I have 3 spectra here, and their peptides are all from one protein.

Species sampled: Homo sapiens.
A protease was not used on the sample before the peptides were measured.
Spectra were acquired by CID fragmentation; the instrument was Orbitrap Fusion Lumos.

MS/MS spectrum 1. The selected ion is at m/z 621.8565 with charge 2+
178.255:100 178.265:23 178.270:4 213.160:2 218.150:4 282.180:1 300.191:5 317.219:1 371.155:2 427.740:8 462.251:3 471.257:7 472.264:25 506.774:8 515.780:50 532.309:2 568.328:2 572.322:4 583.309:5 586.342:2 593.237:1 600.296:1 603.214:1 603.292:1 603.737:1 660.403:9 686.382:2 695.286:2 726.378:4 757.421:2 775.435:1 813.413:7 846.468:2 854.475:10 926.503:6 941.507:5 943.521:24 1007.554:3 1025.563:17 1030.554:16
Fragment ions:
218.150 → y2 +KA
317.219 → y3 +V
532.309 → y5 +TN
660.403 → y6 +K
775.435 → y7 +D
846.468 → y8 +A
943.521 → y9 +P
472.264 → y9++
1030.554 → y10 +S
515.780 → y10++
572.322 → y11++ +L
213.160 → b2 +VL
300.191 → b3 +S
583.309 → b6 +PAD
926.503 → b9 +KTN
1025.563 → b10 +V
757.421 → y7-H2O
506.774 → y10-H2O++
282.180 → b3-H2O
1007.554 → b10-H2O
568.328 → b11-H2O++
371.155 → SPAD internal
Interpretation: VLSPADKTNVKA [firm]

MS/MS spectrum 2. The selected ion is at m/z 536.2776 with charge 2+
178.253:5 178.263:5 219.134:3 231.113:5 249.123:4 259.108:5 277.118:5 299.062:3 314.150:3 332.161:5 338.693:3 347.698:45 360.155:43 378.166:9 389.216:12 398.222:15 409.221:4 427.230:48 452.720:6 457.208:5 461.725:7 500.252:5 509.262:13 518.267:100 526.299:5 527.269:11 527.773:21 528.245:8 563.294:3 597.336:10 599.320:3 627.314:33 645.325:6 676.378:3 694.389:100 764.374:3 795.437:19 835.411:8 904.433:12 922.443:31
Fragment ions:
219.134 → y2 +SL
427.230 → y4 +HA
526.299 → y5 +V
597.336 → y6 +A
694.389 → y7 +P
347.698 → y7++
795.437 → y8 +T
398.222 → y8++
277.118 → b2 +EF
378.166 → b3 +T
645.325 → b6 +PAV
409.221 → y4-H2O
676.378 → y7-H2O
338.693 → y7-H2O++
389.216 → y8-H2O++
259.108 → b2-H2O
360.155 → b3-H2O
457.208 → b4-H2O
528.245 → b5-H2O
627.314 → b6-H2O
764.374 → b7-H2O
835.411 → b8-H2O
922.443 → b9-H2O
461.725 → b9-H2O++
249.123 → a2
527.269 → precursor-H2O++
563.294 → PAVHAS internal
Interpretation: EFTPAVHASL [firm]

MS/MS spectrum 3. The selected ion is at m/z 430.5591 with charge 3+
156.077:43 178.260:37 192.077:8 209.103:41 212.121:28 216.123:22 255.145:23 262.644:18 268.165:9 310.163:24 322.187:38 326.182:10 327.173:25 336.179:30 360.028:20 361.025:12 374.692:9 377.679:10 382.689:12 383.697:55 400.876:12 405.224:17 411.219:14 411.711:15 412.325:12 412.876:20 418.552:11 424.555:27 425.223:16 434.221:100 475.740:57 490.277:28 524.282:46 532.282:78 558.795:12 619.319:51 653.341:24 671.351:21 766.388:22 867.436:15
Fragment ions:
156.077 → y1 +H
255.145 → y2 +V
326.182 → y3 +A
212.121 → y4++ +P
524.282 → y5 +T
262.644 → y5++
671.351 → y6 +F
336.179 → y6++
209.103 → b2 +AH
322.187 → b3 +L
490.277 → b5 +PA
619.319 → b6 +E
310.163 → b6++
766.388 → b7 +F
383.697 → b7++
867.436 → b8 +T
434.221 → b8++
405.224 → y4-H2O
653.341 → y6-H2O
327.173 → y6-H2O++
475.740 → y9-H2O++
532.282 → y10-H2O++
374.692 → b7-H2O++
558.795 → b11-H2O++
424.555 → precursor-H2O+++
268.165 → PAV internal
Interpretation: AHLPAEFTPAVH [firm]

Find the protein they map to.
Hemoglobin subunit alpha (HBA1, P69905).

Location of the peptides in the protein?
VLSPADKTNVKA (2-13), AHLPAEFTPAVH (112-123), EFTPAVHASL (117-126).

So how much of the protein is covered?
Coverage by residue: 27 of 142 (19%).